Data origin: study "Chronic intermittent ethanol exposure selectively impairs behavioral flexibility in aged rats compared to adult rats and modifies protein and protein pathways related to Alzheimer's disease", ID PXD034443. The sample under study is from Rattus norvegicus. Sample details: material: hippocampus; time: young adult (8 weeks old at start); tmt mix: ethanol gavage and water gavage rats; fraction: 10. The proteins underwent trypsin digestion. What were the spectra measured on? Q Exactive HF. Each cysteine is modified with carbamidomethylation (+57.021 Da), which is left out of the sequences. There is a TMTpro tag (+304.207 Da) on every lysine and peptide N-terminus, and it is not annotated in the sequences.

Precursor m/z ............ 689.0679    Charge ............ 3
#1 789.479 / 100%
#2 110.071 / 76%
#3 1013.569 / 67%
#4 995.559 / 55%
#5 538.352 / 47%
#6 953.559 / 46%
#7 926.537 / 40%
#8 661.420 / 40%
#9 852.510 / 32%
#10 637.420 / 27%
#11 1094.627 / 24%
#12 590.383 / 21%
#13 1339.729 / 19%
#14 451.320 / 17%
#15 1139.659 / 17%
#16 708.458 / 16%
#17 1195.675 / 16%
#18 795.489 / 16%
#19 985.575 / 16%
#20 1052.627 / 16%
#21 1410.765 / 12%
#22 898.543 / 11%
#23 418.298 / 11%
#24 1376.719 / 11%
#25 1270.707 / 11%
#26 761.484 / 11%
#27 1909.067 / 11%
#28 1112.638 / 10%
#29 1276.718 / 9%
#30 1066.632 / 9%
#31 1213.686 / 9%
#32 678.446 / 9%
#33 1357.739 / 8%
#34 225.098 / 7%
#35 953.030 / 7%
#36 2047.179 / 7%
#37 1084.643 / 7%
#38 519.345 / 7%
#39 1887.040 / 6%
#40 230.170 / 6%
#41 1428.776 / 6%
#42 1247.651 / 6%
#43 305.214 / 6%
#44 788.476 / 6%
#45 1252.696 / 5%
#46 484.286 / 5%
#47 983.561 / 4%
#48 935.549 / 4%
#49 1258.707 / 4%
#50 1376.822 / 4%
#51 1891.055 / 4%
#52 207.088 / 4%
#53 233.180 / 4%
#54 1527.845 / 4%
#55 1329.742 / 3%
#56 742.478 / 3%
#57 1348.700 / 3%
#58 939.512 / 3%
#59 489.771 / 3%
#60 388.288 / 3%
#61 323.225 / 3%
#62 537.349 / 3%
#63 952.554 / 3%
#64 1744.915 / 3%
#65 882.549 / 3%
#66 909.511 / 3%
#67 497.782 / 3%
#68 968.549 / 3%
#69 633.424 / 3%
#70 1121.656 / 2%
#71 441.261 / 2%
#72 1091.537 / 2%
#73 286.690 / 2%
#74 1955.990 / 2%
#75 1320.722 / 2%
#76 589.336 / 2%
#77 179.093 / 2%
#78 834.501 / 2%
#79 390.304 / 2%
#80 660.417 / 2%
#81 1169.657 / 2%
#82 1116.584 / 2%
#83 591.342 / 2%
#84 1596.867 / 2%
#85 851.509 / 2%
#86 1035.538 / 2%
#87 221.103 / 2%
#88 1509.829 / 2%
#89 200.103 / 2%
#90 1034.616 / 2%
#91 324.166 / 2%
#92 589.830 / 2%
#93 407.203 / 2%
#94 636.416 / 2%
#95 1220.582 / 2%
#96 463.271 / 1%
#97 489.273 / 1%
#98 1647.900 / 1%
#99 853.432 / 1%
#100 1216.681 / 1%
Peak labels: 789.479: b5; 110.071: H immonium; 1013.569: b7; 995.559: b7-H2O; 538.352: y2; 953.559: y7; 926.537: b6; 661.420: b4; 852.510: y6; 637.420: y3; 1094.627: b8-H2O; 590.383: b3; 1339.729: b11-H2O; 451.320: y1; 1139.659: y9; 708.458: y4; 1195.675: b9-H2O; 795.489: y5; 985.575: a7; 1052.627: y8; 1410.765: b12-H2O; 898.543: a6; 418.298: b1; 1270.707: b10; 761.484: a5; 1112.638: b8; 1276.718: y10; 1213.686: b9; 1357.739: b11; 225.098: internal HS; 1084.643: a8; 519.345: b2; 1428.776: b12; 305.214: cleaved tag; 1252.696: b10-H2O; 935.549: y7-H2O; 1258.707: y10-H2O; 207.088: internal HS-H2O; 1527.845: b13; 1329.742: a11; 909.511: b6-NH3; 633.424: a4; 1121.656: y9-H2O; 834.501: y6-H2O; 390.304: a1; 1596.867: b14-H2O; 1509.829: b13-H2O; 200.103: internal AQ; 1034.616: y8-H2O; 324.166: internal HSV; 1647.900: y14
Call: ITAAQHSVTGSAVSK [0.99]
Formula: C77[13C]14H155N21[15N]4O28
Precursor error: -0.3 ppm
Intensity explained: 83%
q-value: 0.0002
From protein: Phosphatidylinositol-binding clathrin assembly protein (Picalm, O55012)
Residues: 10-24
Taxon: Rattus norvegicus
Residues the ladder does not order: none